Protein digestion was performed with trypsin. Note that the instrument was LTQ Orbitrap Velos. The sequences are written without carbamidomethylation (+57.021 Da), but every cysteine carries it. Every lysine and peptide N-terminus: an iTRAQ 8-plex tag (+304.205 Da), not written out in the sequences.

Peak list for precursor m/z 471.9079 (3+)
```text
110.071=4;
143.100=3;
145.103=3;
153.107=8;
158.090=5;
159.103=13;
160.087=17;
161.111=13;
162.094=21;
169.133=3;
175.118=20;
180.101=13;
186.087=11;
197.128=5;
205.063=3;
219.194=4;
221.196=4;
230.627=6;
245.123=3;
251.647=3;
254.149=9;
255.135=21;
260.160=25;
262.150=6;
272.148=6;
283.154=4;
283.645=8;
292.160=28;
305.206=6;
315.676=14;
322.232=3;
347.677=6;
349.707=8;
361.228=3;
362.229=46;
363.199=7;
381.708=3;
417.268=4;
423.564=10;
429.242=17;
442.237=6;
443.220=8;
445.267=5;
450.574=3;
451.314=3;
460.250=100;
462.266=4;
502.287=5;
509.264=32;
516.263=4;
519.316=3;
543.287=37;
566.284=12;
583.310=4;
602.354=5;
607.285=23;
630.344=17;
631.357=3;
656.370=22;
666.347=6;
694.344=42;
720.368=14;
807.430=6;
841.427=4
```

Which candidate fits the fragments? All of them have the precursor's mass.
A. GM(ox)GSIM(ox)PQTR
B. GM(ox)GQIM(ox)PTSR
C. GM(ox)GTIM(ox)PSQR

Best fit: B
Matches among the b and y ions: 4 for A, 12 for B and 4 for C.

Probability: 99%
Peaks accounted for:
y1-NH3: 158.090
y1: 175.118
int(GQ): 186.087
int(M(ox)G): 205.063
y4²⁺: 230.627
y2-NH3: 245.123
y2: 262.150
b1: 362.229
y3: 363.199
y4-H2O: 442.237
y4-NH3: 443.220
b2-CH4SO: 445.267
precursor-CH4SO³⁺: 450.574
y4: 460.250
b3-CH4SO: 502.287
b2: 509.264
y5-CH4SO: 543.287
b3: 566.284
y5: 607.285
b4-CH4SO: 630.344
y6-CH4SO: 656.370
a4: 666.347
b4: 694.344
y6: 720.368
b5: 807.430